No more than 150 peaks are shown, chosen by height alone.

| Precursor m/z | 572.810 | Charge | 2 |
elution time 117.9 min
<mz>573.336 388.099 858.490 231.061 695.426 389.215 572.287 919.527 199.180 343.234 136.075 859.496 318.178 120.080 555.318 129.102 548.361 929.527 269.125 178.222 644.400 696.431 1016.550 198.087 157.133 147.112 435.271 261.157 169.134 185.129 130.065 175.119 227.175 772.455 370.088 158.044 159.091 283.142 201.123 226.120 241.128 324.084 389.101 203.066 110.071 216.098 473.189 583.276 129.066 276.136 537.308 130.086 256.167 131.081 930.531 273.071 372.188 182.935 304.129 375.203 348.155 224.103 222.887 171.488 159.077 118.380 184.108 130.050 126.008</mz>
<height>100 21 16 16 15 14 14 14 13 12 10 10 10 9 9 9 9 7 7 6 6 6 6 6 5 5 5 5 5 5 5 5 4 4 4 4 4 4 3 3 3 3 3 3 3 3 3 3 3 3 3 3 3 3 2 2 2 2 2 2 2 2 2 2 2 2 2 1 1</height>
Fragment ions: 120.080 Imm-F | 129.066 b2 | 136.075 Imm-Y | 175.119 y1 | 198.087 b3-18 | 216.098 b3 | 269.125 b4-18 | 435.271 y3 | 548.361 y4 | 695.426 y5 | 696.431 y5 isotope | 858.490 y6 | 859.496 y6 isotope | 929.527 y7 | 930.531 y7 isotope | 1016.550 y8
Candidate: GASAYFLFLR [0.99]
Monoisotopic mass: 1143.6077 Da; Explained intensity: 24%; Bond coverage: 7 of 9; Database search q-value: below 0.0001

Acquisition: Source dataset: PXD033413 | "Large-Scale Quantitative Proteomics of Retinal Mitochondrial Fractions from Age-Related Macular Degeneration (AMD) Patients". The sample derives from Homo sapiens. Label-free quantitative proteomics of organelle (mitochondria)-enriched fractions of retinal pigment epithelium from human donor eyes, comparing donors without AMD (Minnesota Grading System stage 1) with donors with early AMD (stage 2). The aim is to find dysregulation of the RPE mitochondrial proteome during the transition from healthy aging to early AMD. Sample details: material: retinal pigment epithelium, organelle-enriched fraction; clinical group: no AMD (Minnesota Grading System stage 1). Enzyme used for proteolysis: trypsin. Data acquired on Orbitrap Fusion Lumos.